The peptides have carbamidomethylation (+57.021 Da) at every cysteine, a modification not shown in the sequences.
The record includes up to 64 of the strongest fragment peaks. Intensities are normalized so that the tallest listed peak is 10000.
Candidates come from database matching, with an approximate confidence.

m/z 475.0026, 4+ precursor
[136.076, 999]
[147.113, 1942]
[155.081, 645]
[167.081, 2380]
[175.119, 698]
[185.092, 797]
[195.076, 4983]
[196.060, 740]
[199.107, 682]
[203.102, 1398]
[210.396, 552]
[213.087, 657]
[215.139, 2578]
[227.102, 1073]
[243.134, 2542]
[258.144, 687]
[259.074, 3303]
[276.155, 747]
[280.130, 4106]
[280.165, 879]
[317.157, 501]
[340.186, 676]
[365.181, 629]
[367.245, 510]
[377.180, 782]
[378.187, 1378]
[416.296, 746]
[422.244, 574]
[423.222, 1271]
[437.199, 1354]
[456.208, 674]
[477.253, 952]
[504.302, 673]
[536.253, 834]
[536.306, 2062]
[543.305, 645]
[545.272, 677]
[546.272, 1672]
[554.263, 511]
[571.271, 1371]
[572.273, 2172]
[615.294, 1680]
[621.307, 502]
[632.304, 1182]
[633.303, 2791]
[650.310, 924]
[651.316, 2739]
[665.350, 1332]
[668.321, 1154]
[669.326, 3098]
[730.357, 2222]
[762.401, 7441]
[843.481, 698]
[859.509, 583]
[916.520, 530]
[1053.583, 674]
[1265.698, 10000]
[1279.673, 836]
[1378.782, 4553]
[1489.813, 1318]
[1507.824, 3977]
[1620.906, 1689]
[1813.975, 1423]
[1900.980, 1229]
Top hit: EM[+15.9949]IELPLRHPEIFEK, 99%
PTMs: oxidation on M2; Elemental formula: C86H137N21O25S; Precursor mass error: -0.1 ppm
Peaks accounted for: y1 (147.11) | y2 (276.16) | y3 (423.22) | y4 (536.31) | y5 (665.35) | y6 (762.40) | y10 (1265.70) | y11 (1378.78) | y12 (1507.82) | y13 (1620.91) | y2-18 (258.14) | y12-18 (1489.81) | b2-64 (213.09) | b2-18 (259.07) | ELP internal (340.19) | PLR internal (367.25) | PLRH internal (504.30)

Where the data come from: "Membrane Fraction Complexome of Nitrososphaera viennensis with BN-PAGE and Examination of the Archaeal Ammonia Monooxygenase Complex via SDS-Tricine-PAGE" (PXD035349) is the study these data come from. Species of origin: Nitrososphaera viennensis EN76. The proteins had been digested by trypsin. MS instrument: Q Exactive HF. Fragment peaks have been charge-reduced to 1+ wherever their charge could be determined.